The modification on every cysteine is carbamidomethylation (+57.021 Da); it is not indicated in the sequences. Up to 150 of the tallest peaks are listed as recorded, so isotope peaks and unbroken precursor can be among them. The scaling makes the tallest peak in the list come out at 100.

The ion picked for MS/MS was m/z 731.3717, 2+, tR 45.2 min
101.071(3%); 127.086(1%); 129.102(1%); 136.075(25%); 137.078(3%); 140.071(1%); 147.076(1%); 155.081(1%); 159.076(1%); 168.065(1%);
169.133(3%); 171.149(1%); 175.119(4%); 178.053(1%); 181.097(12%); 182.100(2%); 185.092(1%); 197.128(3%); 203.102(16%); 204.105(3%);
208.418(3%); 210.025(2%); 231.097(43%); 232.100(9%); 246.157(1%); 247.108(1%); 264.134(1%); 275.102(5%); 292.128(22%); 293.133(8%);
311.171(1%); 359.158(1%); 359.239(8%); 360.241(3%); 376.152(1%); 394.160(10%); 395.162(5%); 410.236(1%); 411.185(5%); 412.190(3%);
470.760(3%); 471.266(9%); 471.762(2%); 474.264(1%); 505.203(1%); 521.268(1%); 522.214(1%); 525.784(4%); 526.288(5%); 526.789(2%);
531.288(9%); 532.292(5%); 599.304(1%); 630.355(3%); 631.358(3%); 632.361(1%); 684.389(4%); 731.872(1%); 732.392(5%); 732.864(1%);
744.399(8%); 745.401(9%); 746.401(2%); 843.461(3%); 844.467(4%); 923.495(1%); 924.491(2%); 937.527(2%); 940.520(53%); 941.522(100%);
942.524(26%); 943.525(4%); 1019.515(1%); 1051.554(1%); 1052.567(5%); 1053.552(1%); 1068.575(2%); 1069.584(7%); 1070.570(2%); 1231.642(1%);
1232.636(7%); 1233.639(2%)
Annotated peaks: 940.520 y(9), 231.097 b(2), 136.075 imm Y, 292.128 internal-YQ, 203.102 a(2), 394.160 b(3), 531.288 y(5), 232.100 b(2) 13C, 744.399 y(7), 293.133 internal-YQ 13C, 359.239 y(3), 532.292 y(5) 13C, 395.162 b(3) 13C, 525.784 y(10)-H2O²⁺, 175.119 y(1), 204.105 a(2) 13C, 169.133 internal-PV-CO, 137.078 imm Y 13C, 101.071 imm Q, 360.241 y(3) 13C, 630.355 y(6), 843.461 y(8), 197.128 internal-PV, 470.760 y(9)²⁺, 1068.575 y(10), 311.171 internal-PVN, 264.134 internal-YQ-CO, 376.152 b(3)-H2O, 522.214 b(4), 474.264 y(4), 1051.554 y(10)-NH3, 246.157 y(2), 1231.642 y(11), 410.236 internal-PVNV, 923.495 y(9)-NH3
Ranking:
1. TEYQPVNVGDIAR - high, 99%
PTMs: none | Formula: C63H100N18O22 | Calculated monoisotopic mass: 1460.7260 Da | Precursor mass error: +2.0 ppm | Explained intensity: 52% | Backbone bonds with an ion: 11 of 12 | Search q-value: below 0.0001 | Protein match: Large ribosomal subunit protein uL15 (rplO, A0A9R0NRC2) | Residues: 73-85 | Measured neutral mass: 1460.729 Da

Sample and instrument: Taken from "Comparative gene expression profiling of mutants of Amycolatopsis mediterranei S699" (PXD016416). Organism of origin: Amycolatopsis mediterranei S699. Conditions of this sample: material: cells. Digest: trypsin. Measured on Q Exactive.